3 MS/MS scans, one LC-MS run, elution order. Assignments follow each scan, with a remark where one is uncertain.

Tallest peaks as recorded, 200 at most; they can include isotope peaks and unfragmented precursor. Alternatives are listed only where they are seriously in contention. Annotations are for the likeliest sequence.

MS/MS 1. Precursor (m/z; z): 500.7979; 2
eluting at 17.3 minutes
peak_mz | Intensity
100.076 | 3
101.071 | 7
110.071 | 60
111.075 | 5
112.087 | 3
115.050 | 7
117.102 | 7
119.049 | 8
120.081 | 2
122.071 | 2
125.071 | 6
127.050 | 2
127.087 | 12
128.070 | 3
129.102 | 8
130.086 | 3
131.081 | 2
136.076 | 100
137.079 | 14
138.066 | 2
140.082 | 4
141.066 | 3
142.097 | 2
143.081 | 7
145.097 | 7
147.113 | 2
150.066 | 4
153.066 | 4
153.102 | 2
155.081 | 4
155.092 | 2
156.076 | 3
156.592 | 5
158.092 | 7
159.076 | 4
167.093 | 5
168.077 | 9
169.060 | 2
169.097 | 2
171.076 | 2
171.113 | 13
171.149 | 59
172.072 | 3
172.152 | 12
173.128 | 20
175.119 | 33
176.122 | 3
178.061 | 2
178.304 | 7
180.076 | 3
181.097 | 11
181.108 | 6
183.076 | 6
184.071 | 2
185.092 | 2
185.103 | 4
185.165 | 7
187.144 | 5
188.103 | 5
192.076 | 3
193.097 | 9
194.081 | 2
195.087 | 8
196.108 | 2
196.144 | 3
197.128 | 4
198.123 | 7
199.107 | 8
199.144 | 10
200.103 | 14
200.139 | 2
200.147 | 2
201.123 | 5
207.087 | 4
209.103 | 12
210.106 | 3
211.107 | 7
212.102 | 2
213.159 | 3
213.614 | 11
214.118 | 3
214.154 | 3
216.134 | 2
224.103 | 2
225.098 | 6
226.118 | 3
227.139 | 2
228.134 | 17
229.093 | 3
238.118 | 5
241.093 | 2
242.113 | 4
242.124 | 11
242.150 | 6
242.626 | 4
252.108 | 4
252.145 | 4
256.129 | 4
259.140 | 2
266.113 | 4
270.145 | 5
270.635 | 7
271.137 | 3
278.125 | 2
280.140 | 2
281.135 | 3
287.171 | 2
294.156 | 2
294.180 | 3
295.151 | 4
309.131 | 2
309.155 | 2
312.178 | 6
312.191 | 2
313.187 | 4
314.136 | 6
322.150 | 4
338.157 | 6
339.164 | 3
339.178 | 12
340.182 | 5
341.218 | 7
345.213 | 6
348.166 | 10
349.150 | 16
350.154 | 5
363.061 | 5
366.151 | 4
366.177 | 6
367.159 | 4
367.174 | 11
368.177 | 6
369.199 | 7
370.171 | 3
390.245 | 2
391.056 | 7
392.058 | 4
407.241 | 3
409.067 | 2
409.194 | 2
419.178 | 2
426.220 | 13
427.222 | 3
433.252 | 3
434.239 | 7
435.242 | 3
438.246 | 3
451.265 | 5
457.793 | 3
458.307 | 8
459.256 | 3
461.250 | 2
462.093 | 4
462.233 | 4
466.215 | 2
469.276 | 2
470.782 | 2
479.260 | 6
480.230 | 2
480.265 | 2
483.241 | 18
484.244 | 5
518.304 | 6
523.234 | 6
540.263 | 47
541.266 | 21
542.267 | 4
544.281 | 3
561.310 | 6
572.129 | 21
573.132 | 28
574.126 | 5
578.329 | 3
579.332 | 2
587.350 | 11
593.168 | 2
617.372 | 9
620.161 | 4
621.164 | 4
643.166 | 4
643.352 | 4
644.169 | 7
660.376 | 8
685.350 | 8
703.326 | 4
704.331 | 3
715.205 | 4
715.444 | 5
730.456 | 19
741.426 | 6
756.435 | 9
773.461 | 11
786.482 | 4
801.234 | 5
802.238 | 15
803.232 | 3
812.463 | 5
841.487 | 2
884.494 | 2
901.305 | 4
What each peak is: y1 +R 175.119, y3 +SK(carb) 433.252, y4 +Q 561.310, y5 +V 660.376, y6 +L 773.461, y7 2+ +Q 451.265, b2 +VQ 228.134, b3 +L 341.218, y1-NH3 158.092, y4-NH3 544.281, y5-NH3 643.352, y6-NH3 756.435, y7-NH3 884.494, b2-NH3 211.107, a2 200.139, imm Q 101.071, imm R-NH3 112.087, y1 13C 176.122
Top candidate: VQLVQSK(carb)R, probability 0.35

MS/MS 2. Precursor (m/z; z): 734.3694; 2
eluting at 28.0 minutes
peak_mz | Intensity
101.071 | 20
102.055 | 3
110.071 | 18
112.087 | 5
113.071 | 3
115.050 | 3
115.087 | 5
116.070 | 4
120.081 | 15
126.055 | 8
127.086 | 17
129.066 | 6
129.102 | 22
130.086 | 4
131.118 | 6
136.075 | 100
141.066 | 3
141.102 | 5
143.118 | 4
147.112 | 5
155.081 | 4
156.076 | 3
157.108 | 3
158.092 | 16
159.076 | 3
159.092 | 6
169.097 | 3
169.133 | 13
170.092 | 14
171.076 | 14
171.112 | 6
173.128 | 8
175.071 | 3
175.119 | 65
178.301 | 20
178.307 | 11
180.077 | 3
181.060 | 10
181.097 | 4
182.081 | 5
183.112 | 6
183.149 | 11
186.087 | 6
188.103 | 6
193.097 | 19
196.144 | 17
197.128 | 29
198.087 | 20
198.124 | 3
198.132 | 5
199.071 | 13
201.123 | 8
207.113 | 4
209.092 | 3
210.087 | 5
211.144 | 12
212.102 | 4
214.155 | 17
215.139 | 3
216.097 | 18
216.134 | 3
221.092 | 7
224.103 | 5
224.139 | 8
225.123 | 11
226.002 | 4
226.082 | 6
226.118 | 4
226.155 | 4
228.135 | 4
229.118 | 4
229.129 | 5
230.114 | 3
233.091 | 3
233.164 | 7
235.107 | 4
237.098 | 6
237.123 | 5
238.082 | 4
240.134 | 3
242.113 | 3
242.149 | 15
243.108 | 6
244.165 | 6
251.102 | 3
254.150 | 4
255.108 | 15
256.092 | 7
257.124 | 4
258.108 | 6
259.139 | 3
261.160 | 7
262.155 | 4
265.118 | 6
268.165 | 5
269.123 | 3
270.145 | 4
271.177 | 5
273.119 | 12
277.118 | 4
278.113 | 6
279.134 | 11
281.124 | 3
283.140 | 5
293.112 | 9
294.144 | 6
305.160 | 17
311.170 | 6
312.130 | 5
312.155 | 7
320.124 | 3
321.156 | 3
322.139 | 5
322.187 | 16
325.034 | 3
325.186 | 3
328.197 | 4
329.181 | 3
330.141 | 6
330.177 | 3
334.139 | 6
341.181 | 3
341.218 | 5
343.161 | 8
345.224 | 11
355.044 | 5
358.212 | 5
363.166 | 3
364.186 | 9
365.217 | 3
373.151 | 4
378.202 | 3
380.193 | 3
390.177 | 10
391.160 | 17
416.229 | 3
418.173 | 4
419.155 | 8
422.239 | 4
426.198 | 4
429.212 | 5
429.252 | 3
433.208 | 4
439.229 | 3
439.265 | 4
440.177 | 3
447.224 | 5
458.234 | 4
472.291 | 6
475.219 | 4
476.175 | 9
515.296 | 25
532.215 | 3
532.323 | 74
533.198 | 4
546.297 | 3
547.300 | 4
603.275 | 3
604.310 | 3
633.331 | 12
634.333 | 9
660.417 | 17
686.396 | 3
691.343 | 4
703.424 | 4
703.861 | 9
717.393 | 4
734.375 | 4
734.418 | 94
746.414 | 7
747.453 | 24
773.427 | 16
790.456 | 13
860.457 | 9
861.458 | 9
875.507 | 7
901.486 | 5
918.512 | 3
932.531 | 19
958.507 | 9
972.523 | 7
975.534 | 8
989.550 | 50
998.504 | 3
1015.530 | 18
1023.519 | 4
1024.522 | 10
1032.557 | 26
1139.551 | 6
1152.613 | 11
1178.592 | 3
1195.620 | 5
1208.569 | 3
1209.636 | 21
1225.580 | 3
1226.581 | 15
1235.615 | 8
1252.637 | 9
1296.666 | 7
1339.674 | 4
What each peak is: no ion series assigned
Top candidate: no confident match

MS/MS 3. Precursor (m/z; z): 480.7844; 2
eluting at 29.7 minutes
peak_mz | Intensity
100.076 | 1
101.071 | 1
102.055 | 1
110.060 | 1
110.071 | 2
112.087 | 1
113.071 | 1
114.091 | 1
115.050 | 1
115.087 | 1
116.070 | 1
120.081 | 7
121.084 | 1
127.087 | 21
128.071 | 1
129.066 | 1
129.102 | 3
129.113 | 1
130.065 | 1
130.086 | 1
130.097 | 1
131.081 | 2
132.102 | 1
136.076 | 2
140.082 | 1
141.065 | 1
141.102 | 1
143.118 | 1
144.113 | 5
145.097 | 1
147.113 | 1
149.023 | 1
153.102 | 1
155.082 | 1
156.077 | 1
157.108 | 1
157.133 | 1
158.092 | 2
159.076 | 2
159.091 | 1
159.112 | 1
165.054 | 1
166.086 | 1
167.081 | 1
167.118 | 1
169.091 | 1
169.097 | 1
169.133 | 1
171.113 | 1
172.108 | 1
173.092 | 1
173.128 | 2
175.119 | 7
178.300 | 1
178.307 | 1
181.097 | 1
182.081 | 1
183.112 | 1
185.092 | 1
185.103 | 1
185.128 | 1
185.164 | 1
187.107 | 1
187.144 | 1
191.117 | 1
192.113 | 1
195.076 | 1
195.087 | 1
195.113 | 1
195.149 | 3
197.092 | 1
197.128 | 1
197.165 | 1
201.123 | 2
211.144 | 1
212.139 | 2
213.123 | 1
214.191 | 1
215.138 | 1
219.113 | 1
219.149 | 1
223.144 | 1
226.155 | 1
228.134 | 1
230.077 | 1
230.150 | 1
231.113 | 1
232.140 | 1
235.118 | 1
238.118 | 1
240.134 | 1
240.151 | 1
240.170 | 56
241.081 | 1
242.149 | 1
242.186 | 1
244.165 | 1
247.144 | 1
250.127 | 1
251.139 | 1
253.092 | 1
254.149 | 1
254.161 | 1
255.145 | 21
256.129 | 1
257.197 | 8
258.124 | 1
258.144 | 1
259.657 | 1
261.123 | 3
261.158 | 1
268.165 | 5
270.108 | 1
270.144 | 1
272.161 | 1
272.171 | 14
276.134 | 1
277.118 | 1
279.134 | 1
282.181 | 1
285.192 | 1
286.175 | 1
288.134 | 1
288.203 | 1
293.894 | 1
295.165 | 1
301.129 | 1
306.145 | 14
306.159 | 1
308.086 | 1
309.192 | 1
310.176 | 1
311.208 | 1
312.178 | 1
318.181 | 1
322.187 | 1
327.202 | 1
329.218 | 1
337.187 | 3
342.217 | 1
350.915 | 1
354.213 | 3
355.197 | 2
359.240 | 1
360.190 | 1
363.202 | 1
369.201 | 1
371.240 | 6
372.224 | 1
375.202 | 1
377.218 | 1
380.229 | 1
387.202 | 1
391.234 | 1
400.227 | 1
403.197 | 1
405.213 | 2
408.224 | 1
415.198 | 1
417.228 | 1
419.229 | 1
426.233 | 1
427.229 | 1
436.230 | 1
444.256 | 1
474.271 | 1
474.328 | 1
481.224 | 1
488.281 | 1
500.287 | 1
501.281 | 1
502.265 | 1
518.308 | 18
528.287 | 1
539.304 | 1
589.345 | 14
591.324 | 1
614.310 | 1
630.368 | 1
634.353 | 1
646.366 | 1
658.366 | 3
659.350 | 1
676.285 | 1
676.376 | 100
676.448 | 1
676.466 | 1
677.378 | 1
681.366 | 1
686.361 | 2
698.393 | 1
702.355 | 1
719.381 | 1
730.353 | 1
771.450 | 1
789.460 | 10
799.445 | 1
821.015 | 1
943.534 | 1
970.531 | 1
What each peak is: y1 +R 175.119, y2 +P 272.171, y3 +V 371.240, y4 +F 518.308, y4 2+ 259.657, y5 +A 589.345, y6 +S 676.376, y7 +I 789.460, b2 +K(carb)I 285.192, b3 +S 372.224, y1-H2O 157.108, y1-NH3 158.092, y2-H2O 254.161, y2-NH3 255.145, y4-NH3 501.281, y6-H2O 658.366, y6-NH3 659.350, y7-H2O 771.450, b2-NH3 268.165, b3-H2O 354.213, b3-NH3 355.197, b4-NH3 426.233, a1 144.113, a2 257.197, internal SA-CO 131.081, internal SA-H2O 141.065, internal SA 159.076, internal VP-CO 169.133, internal IS-CO 173.128, internal IS-H2O 183.112, internal AF-CO 191.117, internal VP 197.128, internal IS 201.123, internal AF 219.113, internal FV-CO 219.149, internal FV 247.144, internal ISA-H2O 254.149, internal ISA 272.161, internal SAF-H2O 288.134, internal SAF 306.145, internal AFV 318.181, internal SAFV 405.213, internal ISAF 419.229, imm R-NH3 112.087, imm F 120.081, imm R 129.113, imm F 13C 121.084, y6 13C 677.378
Top candidate: K(carb)ISAFVPR, probability 0.75; or (carb)-KISAFVPR, probability 0.10
Protein's organism: Scylla paramamosain

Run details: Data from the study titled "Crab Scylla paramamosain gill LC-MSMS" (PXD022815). The sample is from Scylla paramamosain. Digested with trypsin. Which instrument and fragmentation? Orbitrap Fusion Lumos and HCD.